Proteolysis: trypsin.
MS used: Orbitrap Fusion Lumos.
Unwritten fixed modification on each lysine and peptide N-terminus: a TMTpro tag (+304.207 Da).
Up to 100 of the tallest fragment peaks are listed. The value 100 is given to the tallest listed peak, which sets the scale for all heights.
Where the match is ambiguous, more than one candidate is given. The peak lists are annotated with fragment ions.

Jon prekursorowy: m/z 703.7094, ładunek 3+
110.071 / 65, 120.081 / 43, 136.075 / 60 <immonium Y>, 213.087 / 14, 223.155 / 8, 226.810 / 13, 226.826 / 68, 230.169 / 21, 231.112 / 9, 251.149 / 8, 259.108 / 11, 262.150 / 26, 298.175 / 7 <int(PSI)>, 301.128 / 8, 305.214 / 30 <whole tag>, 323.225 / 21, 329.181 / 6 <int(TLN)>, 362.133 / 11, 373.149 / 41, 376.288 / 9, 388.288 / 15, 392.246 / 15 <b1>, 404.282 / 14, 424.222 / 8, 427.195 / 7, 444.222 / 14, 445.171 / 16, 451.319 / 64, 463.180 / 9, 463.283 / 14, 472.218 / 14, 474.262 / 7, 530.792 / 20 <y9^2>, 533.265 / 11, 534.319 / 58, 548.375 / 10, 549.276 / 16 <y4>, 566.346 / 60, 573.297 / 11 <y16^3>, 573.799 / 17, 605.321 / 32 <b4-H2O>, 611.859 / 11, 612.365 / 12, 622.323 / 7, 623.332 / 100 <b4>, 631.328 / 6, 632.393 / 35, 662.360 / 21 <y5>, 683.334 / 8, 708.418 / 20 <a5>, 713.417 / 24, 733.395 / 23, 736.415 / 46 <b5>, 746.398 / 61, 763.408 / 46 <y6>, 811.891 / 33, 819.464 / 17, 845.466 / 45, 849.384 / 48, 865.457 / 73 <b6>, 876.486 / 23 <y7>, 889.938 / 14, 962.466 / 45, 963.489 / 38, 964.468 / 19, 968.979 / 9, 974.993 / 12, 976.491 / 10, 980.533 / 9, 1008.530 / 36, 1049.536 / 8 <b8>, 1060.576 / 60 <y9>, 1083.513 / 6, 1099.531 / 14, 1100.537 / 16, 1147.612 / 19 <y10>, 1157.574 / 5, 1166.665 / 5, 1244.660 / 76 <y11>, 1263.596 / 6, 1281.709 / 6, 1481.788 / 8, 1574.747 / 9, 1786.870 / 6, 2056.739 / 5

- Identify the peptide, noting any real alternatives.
  - SSGSIEPSPSITLNYPR, high
Probable second peptide in the scan: SAAPDVYHLANMAAESR/3 at m/z 703.02, with y2 (262.15), b2 (463.28), y5 (533.27), b3 (534.32), b5 (746.40), b6 (845.47), y8 (849.38), y9 (962.47), b7 (1008.53), y10 (1099.53)